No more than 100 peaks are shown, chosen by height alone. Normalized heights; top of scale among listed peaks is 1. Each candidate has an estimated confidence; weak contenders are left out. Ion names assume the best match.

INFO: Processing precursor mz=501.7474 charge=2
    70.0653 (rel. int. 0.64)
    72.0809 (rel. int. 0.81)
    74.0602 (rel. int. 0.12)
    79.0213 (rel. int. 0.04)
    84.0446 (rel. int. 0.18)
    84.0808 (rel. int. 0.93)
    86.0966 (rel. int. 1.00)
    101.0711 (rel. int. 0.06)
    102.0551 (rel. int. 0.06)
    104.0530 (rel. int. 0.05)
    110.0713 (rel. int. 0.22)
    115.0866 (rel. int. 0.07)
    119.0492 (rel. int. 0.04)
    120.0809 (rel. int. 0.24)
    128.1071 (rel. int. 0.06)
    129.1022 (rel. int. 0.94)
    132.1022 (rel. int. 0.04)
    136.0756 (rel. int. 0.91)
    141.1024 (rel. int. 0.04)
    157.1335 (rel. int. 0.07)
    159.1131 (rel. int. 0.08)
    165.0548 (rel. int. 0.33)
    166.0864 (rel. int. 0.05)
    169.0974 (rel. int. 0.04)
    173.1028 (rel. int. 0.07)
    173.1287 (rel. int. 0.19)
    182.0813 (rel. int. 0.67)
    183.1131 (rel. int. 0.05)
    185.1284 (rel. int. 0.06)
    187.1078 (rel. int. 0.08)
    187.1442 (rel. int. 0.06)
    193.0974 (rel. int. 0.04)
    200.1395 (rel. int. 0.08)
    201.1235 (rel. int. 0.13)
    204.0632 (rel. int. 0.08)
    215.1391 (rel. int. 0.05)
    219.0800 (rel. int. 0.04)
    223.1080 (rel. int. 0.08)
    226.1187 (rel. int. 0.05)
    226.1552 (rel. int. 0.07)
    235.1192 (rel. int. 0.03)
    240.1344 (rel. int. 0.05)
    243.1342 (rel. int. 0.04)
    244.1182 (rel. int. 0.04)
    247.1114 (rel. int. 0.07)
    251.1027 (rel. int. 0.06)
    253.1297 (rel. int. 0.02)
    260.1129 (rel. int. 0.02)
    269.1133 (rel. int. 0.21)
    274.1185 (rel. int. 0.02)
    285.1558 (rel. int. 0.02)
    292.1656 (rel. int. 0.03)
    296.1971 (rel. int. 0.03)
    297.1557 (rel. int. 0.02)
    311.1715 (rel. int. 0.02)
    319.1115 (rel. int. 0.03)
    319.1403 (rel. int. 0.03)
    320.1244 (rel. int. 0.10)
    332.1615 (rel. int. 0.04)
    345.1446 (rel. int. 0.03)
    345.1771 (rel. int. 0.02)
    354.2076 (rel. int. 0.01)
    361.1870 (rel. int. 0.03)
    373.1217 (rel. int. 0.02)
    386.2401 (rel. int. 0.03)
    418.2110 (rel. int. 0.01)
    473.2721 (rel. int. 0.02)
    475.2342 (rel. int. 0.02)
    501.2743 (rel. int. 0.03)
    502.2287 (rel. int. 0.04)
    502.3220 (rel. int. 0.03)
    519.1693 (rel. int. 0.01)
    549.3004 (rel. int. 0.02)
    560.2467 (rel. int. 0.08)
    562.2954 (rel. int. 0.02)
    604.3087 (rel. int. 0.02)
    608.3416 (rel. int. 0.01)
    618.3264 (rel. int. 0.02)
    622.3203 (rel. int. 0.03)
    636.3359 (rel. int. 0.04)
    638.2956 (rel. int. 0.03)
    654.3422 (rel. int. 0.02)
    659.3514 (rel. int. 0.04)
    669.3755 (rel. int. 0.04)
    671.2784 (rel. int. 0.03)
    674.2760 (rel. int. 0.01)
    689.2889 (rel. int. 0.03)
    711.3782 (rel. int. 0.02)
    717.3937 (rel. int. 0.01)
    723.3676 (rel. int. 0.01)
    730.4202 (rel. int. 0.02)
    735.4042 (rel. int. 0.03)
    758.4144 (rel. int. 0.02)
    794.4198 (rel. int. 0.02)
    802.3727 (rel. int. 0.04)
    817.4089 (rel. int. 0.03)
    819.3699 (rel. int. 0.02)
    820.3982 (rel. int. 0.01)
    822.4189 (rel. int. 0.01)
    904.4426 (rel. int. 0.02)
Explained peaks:
182.0813	y1
319.1403	y2
560.2467	y5
689.2889	y6
345.1446	y6++
802.3727	y7
201.1235	b2
671.2784	y6-H2O
183.1131	b2-H2O
296.1971	b3-H2O
173.1287	a2
187.1442	internal TI-CO
215.1391	internal TI
243.1342	internal IE
70.0653	imm(P)
72.0809	imm(V)
74.0602	imm(T)
84.0446	imm(E-H2O)
86.0966	imm(L/I)
102.0551	imm(E)
110.0713	imm(H)
136.0756	imm(Y)
Plausible peptides:
#1 VTIEGPSHY | strong, 95%
Modifications: none
Monoisotopic mass: 1001.4818 Da
Error: -1.6 ppm
Backbone bonds with an ion: 5 of 8
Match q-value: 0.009
Source protein: Bridge-like lipid transfer protein family member 1 (BLTP1, Q2LD37)
Position in protein: 3677-3685
Precursor neutral mass: 1001.480 Da
Likely co-fragmented peptide: VSYKGSISY (2+), giving b2 187.1078, y2 269.1133, b6 622.3203, y6 654.3422, b7 735.4042, y7 817.4089, y8 904.4426

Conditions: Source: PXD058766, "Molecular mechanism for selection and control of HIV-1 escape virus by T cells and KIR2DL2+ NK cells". The study covers Homo sapiens and Human immunodeficiency virus 1. Experimental condition: strain: CD4.221-C*12:02; material: B lymphoblastoid cells; treatment: HIV-1 NL4-3 PolV472A infection; genotype: virus Pol V472A mutant; time: 3 days post infection; extract: HLA class I peptides (W6/32 immunoprecipitation); fraction: even fraction pool. The peptides were analyzed without enzymatic digestion. Note that the instrument was Q Exactive HF.